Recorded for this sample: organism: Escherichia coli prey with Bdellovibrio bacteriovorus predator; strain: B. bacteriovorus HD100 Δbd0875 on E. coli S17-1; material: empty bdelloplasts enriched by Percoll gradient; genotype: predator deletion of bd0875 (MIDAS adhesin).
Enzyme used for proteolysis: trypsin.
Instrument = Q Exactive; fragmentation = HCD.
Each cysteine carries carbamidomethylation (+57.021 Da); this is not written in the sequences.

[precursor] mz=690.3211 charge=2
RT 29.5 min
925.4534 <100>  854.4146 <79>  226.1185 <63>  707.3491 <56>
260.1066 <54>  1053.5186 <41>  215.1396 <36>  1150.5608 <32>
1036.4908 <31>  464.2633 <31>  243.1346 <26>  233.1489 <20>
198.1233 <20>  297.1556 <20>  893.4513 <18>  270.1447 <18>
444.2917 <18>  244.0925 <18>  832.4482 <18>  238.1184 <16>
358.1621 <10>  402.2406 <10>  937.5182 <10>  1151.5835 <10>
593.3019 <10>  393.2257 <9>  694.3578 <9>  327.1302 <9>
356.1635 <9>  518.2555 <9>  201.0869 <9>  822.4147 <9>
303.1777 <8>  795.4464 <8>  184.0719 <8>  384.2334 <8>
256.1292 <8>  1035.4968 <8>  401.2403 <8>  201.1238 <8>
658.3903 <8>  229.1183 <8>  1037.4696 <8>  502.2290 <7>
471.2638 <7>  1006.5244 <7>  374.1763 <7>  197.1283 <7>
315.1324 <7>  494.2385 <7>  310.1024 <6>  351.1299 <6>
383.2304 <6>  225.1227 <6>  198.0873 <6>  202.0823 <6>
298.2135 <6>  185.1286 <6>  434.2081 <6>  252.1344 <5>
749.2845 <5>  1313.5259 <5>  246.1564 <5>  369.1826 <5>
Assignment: NDPQAFNEAFAR
Probability correct: 99%
Modifications: none
Calculated monoisotopic mass: 1378.6266 Da
Cleavages seen: 9 of 11
Measured neutral mass: 1378.628 Da
Specificity: one end was not made by the enzyme
Assigned peaks:
mz,ion
198.1233,internal PQ-CO
201.0869,internal EA
202.0823,a2+
226.1185,internal PQ
244.0925,internal NE
246.1564,y2+
297.1556,internal PQA
310.1024,b3-NH3+
315.1324,internal NEA
327.1302,b3+
393.2257,y3+
464.2633,y4+
518.2555,y9-H2O++
593.3019,y5+
707.3491,y6+
854.4146,y7+
925.4534,y8+
1035.4968,y9-H2O+
1036.4908,y9-NH3+
1053.5186,y9+
1150.5608,y10+